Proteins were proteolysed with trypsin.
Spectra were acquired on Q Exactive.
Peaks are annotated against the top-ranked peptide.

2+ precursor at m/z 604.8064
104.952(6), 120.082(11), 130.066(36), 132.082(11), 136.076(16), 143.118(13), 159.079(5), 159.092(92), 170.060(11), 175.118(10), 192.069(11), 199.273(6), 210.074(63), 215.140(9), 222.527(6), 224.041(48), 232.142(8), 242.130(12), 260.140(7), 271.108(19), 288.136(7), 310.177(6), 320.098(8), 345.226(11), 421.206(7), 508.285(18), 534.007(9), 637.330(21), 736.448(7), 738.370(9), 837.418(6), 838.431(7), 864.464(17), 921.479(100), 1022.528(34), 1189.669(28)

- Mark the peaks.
  175.118 y(1) +R | 232.142 y(2) +G | 345.226 y(3) +I | 508.285 y(4) +Y | 637.330 y(5) +E | 864.464 y(8) +GGI | 921.479 y(9) +G | 1022.528 y(10) +T | 288.136 b(2) +WT | 260.140 a(2) | 136.076 Imm-Y | 159.092 Imm-W

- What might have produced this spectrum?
  WTGGGIEYIGR
Assignment confidence: near certain

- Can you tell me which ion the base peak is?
  At m/z 921.479 the ion is y(9), which denotes the last 9 residues (GGGIEYIGR), charge 1+.